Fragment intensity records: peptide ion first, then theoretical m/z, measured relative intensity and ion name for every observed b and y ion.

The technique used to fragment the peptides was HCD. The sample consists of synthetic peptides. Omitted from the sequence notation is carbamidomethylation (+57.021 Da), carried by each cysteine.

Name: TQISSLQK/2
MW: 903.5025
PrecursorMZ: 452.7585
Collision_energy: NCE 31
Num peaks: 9
147.113 128 y1
230.114 750 b2
275.171 113 y2
343.198 46 b3
388.255 54 y3
475.287 100 y4
562.320 542 y5
675.404 999 y6
803.462 49 y7

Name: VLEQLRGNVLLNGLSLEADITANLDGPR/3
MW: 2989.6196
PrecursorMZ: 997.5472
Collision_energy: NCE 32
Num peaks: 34
165.100 25 y3++
175.119 196 y1
213.160 135 b2
272.172 443 y2
329.193 999 y3
342.202 42 b3
444.220 122 y4
455.759 75 b8++
470.261 33 b4
505.293 144 b9++
557.304 102 y5
561.835 137 b10++
618.377 84 b11++
671.347 198 y6
675.399 62 b12++
703.909 378 b13++
739.446 82 b6
742.384 299 y7
803.967 37 b15++
843.432 528 y8
910.510 133 b8
956.516 256 y9
1009.579 316 b9
1071.543 348 y10
1122.663 331 b10
1142.580 427 y11
1235.747 310 b11
1271.623 316 y12
1349.790 78 b12
1384.707 124 y13
1406.811 80 b13
1471.739 208 y14
1519.896 74 b14
1606.927 41 b15

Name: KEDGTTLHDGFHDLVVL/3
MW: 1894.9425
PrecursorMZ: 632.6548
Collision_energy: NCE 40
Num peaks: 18
132.102 309 y1
231.170 381 y2
258.145 89 b2
373.172 200 b3
430.193 52 b4
441.719 45 b8++
499.233 80 b9++
527.744 260 b10++
601.278 444 b11++
632.289 105 b6
669.807 182 b12++
727.321 999 b13++
745.373 177 b7
783.863 125 b14++
882.432 61 b8
997.458 99 b9
1054.480 47 b10
1201.548 112 b11

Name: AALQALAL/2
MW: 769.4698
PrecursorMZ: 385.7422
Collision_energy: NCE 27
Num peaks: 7
132.102 999 y1
143.081 135 b2
203.139 536 y2
256.166 283 b3
384.224 296 b4
455.261 434 b5
568.345 116 b6

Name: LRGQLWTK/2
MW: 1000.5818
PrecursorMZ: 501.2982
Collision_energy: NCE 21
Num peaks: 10
147.113 750 y1
248.160 831 y2
270.192 59 b2
377.722 87 b6++
428.245 115 b7++
434.240 214 y3
568.357 359 b5
732.404 223 y6
754.436 999 b6
855.484 943 b7

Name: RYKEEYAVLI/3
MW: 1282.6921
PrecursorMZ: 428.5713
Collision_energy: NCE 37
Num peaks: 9
132.102 999 y1
245.186 113 y2
320.172 132 b2
353.680 126 b5++
435.211 101 b6++
577.309 186 b4
706.352 397 b5
869.415 131 b6
940.452 284 b7

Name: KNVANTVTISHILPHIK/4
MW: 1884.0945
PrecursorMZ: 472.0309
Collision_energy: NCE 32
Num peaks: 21
147.113 472 y1
203.136 65 y5+++
260.197 244 y2
314.674 56 b6++
342.214 194 b3
397.256 63 y3
413.251 165 b4
429.271 223 y7++
472.787 712 y8++
494.309 505 y4
527.294 217 b5
579.853 999 y10++
583.320 39 b11++
586.340 80 y16+++
607.393 235 y5
628.341 476 b6
720.477 235 y6
744.930 156 b14++
813.460 70 b15++
857.536 64 y7
944.568 190 y8

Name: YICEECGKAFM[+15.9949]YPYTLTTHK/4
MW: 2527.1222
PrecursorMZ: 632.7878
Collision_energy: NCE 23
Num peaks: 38
147.113 16 y1
243.637 6 y4++
277.155 305 b2
284.172 14 y2
300.179 19 y5++
350.703 42 y6++
385.219 14 y3
437.185 53 b3
480.761 194 y8++
486.267 92 y4
556.231 29 b9++
558.617 6 y14+++
562.293 37 y9++
566.228 30 b4
599.351 70 y5
611.960 25 y15+++
629.765 37 b10++
635.810 14 y10++
654.974 26 y16+++
695.271 27 b5
697.989 75 y17+++
700.399 177 y6
703.283 146 b11++
709.345 11 y11++
744.863 13 y12++
751.332 999 y18+++
784.815 79 b12++
789.027 65 y19+++
833.341 10 b13++
837.421 17 y14++
863.462 56 y7
917.437 18 y15++
960.515 109 y8
965.396 6 b15++
981.958 23 y16++
1046.479 6 y17++
1123.578 17 y9
1258.523 7 b10

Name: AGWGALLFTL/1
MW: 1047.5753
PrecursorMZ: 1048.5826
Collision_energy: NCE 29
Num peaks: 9
233.150 69 y2
315.145 147 b3
372.167 243 b4
380.218 75 y3
443.204 624 b5
556.288 999 b6
669.372 636 b7
816.440 199 b8
917.488 309 b9